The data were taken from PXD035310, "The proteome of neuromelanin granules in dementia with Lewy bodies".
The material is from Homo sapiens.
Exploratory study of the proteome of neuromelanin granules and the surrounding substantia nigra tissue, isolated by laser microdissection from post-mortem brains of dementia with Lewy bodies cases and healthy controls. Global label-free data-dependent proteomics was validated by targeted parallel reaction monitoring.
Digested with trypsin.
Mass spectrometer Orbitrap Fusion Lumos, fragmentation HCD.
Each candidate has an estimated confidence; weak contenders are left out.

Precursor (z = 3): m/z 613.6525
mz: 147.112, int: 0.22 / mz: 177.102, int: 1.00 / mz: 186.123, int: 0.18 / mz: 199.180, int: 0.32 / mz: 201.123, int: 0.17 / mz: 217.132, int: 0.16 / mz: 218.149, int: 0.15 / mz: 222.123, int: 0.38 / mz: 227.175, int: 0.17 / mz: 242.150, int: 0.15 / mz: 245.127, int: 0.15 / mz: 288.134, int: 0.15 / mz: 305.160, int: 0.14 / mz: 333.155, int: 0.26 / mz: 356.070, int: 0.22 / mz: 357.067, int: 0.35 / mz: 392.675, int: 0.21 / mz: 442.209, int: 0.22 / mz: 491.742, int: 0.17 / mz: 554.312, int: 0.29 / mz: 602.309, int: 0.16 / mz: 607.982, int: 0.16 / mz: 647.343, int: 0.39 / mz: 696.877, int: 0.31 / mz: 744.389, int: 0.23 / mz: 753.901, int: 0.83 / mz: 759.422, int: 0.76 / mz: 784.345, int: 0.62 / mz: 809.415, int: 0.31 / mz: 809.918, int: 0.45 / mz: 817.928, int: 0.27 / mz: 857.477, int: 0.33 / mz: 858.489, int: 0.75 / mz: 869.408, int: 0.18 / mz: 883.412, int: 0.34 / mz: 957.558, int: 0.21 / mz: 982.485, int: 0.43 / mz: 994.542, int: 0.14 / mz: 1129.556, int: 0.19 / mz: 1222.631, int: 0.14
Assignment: [Carbamidomethyl]-FQNVADLHLYLYSAK, likely, 80%; alternatively something unlisted, unlikely, 20%
Neutral mass: 1837.936 Da
Peak annotations: 147.112 (y1), 218.149 (y2), 744.389 (y6), 857.477 (y7), 994.542 (y8), 554.312 (y9++), 1222.631 (y10), 647.343 (y11++), 696.877 (y12++), 753.901 (y13++), 817.928 (y14++), 333.155 (b2), 491.742 (b8++), 201.123 (y2-NH3), 809.415 (y14-NH3++), 177.102 (a1), 305.160 (a2), 607.982 (precursor-NH3+++), 809.918 (y14-NH3++ 13C)